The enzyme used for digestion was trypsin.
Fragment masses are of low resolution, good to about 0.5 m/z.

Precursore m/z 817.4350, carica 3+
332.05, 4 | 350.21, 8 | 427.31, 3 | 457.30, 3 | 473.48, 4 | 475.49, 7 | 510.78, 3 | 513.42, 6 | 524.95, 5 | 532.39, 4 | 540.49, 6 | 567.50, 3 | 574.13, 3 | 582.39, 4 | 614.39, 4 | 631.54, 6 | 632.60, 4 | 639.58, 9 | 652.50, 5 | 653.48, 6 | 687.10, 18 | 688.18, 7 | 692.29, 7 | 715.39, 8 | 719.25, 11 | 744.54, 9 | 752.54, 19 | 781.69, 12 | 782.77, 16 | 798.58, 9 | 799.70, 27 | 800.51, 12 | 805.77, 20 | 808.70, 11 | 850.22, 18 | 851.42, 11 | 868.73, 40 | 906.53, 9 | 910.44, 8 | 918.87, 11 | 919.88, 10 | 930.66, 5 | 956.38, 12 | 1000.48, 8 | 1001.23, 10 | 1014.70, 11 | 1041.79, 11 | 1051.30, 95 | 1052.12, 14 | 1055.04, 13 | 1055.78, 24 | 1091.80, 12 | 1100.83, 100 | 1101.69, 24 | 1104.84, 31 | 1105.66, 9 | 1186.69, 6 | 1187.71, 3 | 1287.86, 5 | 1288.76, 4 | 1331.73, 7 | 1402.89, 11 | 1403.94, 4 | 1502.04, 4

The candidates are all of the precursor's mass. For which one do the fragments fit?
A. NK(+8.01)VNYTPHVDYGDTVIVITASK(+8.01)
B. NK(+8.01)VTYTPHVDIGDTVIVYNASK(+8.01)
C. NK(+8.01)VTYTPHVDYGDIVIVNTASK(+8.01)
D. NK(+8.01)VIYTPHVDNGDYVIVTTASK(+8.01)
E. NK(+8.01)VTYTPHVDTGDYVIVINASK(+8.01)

Option: E; peptide: NK(+8.01)VTYTPHVDTGDYVIVINASK(+8.01).

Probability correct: 0.99
What each peak is: b3 = 350.21, y4 = 427.31, b8²⁺ = 475.49, b9²⁺ = 524.95, y5 = 540.49, b10²⁺ = 582.39, b5 = 614.39, y6 = 639.58, b12-H2O²⁺ = 652.50, b6 = 715.39, b13²⁺ = 719.25, y7 = 752.54, b15²⁺ = 850.22, y16²⁺ = 868.73, b16²⁺ = 906.53, y17²⁺ = 918.87, b17²⁺ = 956.38, y18²⁺ = 1000.48, y9 = 1014.70, y19²⁺ = 1051.30, y20-H2O²⁺ = 1091.80, y20²⁺ = 1100.83, b20²⁺ = 1104.84, y11 = 1186.69, y11 M+1 = 1187.71, y12 = 1287.86, y12 M+1 = 1288.76, y13 = 1402.89, y13 M+1 = 1403.94, y14 = 1502.04